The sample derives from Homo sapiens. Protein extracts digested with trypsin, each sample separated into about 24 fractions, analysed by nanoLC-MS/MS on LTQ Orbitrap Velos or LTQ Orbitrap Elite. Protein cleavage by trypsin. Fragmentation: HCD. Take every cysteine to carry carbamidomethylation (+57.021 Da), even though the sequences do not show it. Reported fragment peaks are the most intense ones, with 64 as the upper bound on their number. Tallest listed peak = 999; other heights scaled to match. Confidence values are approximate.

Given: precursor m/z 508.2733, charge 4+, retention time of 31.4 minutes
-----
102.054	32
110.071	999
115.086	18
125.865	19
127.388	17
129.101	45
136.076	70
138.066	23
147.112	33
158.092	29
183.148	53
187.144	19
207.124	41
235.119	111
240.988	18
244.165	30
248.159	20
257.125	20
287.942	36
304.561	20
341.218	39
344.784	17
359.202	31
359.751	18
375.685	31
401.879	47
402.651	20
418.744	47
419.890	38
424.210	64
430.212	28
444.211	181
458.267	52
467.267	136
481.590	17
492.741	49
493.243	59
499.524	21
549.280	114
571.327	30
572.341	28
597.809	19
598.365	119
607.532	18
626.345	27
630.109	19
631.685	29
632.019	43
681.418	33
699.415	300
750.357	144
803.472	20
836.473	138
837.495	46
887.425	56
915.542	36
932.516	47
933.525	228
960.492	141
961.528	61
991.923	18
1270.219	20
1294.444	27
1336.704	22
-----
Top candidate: HPDRFAYPIPHTTRPPK 0.99
Modified residues: none | Precursor error: -0.3 ppm | Explained intensity: 73% | Bonds covered: 11 of 16 | Species: Homo sapiens | Neutral mass: 2029.064 Da | Order not shown by the fragments: D3-Y7, T13-R14
Peak identities:
* 110.071 = immonium H
* 129.101 = y1-H2O
* 136.076 = immonium Y
* 147.112 = y1
* 207.124 = a2
* 235.119 = b2
* 244.165 = y2
* 341.218 = y3
* 359.202 = internal-TTR
* 418.744 = y7²⁺
* 444.211 = b7²⁺
* 458.267 = y8-H2O²⁺
* 467.267 = y8²⁺
* 492.741 = b8²⁺
* 493.243 = b8²⁺ 13C
* 549.280 = b9²⁺
* 572.341 = y10²⁺
* 597.809 = b10²⁺
* 598.365 = y5
* 631.685 = y16³⁺
* 632.019 = y16³⁺ 13C
* 699.415 = y6
* 750.357 = internal-PDRFAY
* 836.473 = y7
* 887.425 = b7
* 933.525 = y8